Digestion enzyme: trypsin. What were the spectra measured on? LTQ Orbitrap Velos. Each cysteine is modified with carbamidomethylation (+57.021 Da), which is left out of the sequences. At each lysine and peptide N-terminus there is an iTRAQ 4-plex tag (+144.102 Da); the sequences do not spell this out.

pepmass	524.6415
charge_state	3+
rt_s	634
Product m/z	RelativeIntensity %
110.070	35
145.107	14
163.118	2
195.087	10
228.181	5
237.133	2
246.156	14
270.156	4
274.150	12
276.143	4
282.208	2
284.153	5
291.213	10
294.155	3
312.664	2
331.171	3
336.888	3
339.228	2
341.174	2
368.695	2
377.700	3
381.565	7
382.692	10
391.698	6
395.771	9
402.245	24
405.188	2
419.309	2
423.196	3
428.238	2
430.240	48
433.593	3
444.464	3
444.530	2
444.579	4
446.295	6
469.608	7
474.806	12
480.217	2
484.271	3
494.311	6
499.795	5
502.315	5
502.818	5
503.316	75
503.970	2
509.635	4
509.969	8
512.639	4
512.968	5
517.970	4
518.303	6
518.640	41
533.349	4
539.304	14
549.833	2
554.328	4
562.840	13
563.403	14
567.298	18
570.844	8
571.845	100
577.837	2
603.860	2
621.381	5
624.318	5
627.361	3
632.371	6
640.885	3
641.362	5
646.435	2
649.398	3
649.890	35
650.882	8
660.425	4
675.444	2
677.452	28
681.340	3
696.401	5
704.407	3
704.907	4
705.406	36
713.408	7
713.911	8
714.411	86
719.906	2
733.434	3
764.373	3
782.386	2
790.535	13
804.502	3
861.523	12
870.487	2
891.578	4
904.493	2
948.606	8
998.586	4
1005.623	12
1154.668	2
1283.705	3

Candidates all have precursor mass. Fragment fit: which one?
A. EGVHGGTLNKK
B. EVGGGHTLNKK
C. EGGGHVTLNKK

Chosen: A (EGVHGGTLNKK).

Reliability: near certain
Assigned peaks: y1 291.213, y2++ 282.208, y3 677.452, y3++ 339.228, y4 790.535, y4++ 395.771, y5 891.578, y5++ 446.295, y6 948.606, y6++ 474.806, y7 1005.623, y7++ 503.316, y8++ 571.845, y8+++ 381.565, y9++ 621.381, y10++ 649.890, y10+++ 433.593, b1 274.150, b2 331.171, b3 430.240, b4 567.298, b4++ 284.153, b5 624.318, b5++ 312.664, b6 681.340, b6++ 341.174, b7 782.386, b7++ 391.698, b10++ 641.362, y3-NH3 660.425, y7-H2O++ 494.311, y8-H2O++ 562.840, y10-H2O++ 640.885, b7-H2O 764.373, b7-H2O++ 382.692, a1 246.156, a3 402.245, a4 539.304, precursor-H2O+++ 518.640, int. HG 195.087, int. VH 237.133, int. GVH 294.155, immonium H 110.070, whole tag 145.107